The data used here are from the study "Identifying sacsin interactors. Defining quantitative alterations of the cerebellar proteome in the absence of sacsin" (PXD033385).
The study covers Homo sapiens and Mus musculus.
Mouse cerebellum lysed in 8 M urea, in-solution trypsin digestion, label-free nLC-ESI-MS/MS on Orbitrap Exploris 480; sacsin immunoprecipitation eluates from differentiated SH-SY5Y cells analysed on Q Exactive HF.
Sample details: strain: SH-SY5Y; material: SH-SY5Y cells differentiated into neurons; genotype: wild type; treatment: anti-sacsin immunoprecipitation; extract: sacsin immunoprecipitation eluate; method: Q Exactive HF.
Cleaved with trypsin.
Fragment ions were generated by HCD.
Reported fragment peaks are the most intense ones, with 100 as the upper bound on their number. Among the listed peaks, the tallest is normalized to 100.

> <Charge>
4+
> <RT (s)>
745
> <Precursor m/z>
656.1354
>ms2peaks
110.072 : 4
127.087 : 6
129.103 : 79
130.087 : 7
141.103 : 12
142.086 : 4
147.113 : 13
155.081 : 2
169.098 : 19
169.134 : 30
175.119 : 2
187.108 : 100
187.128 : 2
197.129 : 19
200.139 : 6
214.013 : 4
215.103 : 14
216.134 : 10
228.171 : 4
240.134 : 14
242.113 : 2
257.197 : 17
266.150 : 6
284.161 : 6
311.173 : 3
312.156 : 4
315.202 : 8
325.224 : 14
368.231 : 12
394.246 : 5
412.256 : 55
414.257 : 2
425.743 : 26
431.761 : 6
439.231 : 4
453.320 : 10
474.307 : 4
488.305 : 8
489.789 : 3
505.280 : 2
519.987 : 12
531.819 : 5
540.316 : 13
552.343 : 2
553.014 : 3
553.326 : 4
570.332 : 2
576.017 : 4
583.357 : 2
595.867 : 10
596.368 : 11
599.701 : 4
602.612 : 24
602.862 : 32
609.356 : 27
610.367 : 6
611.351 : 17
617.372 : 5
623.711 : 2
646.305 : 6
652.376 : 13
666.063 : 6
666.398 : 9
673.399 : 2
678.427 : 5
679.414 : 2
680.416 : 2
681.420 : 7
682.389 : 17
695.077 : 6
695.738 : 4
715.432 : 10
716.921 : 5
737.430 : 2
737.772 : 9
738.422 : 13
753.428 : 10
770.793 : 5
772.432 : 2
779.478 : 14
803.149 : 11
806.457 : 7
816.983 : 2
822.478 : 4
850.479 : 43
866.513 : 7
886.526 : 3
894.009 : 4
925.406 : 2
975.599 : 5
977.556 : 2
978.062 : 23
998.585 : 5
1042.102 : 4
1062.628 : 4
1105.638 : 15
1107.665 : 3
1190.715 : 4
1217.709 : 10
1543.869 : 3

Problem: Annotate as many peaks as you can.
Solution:
y1 147.113
y3 315.202
y4 412.256
y6 540.316
y7 611.351
y8 682.389
y9 753.428
y10 850.479
y10 2+ 425.743
y11 2+ 489.789
y14 1217.709
y14 2+ 609.356
y15 2+ 673.399
y16 2+ 716.921
y18 2+ 816.983
y20 2+ 894.009
y22 2+ 978.062
y22 3+ 652.376
y23 2+ 1042.102
y23 3+ 695.077
y24 3+ 737.772
y25 3+ 770.793
y26 3+ 803.149
y26 4+ 602.612
b2 215.103
b3 312.156
b17 2+ 822.478
b18 2+ 886.526
b19 3+ 623.711
b24 2+ 1105.638
b24 3+ 737.430
y1-H2O 129.103
y1-NH3 130.087
y2-H2O 200.139
y4-H2O 394.246
a2 187.108
a3 284.161
int. GP-CO 127.087
int. PA-CO 141.103
int. GP 155.081
int. PA 169.098
int. VP-CO 169.134
int. VP 197.129
int. SK 216.134
int. VK 228.171
int. PAA 240.134
int. GPS 242.113
int. KK 257.197
int. APP 266.150
int. PAAA 311.173
int. PVK 325.224
int. KPAA 368.231
int. PAAAGA 439.231
int. PVKK 453.320
y26 4+ isotope 602.862

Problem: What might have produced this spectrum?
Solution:
* DVPVKKPAGPSISKPAAKPAAAGAPPAK (confidence 0.99)